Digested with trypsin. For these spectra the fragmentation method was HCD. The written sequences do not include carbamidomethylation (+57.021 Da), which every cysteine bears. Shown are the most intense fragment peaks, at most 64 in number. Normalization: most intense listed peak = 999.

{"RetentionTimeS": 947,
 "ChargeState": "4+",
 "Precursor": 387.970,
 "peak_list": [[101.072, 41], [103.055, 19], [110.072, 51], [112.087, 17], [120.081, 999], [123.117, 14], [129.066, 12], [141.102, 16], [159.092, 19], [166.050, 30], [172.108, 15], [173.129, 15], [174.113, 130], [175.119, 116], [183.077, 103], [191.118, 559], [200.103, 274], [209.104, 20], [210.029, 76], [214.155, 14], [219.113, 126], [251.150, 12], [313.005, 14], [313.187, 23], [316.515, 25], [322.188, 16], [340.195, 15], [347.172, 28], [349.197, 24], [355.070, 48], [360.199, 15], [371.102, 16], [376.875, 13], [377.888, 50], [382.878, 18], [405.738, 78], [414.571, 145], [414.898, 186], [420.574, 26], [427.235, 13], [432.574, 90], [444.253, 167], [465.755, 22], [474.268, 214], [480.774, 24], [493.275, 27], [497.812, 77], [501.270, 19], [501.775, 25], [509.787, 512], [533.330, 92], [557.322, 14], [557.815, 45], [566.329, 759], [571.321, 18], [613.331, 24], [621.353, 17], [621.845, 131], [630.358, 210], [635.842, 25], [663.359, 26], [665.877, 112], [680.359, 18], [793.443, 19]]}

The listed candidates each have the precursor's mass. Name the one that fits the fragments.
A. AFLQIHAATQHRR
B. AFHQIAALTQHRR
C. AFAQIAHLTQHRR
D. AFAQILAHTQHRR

Chosen: C (AFAQIAHLTQHRR).

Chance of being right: 0.99
Fragment ions:
  175.119 y1
  349.197 y5 2+
  405.738 y6 2+
  474.268 y7 2+
  316.515 y7 3+
  509.787 y8 2+
  340.195 y8 3+
  566.329 y9 2+
  377.888 y9 3+
  630.358 y10 2+
  420.574 y10 3+
  665.877 y11 2+
  444.253 y11 3+
  493.275 y12 3+
  219.113 b2
  680.359 y5-NH3
  793.443 y6-NH3
  465.755 y7-NH3 2+
  501.270 y8-NH3 2+
  557.322 y9-H2O 2+
  557.815 y9-NH3 2+
  621.353 y10-H2O 2+
  621.845 y10-NH3 2+
  191.118 a2
  172.108 int. AQ-CO
  200.103 int. AQ
  209.104 int. AH
  251.150 int. HL
  313.187 int. AQI
  322.188 int. IAH
  347.172 int. FAQ
  101.072 imm. Q
  110.072 imm. H
  112.087 imm. R-NH3
  120.081 imm. F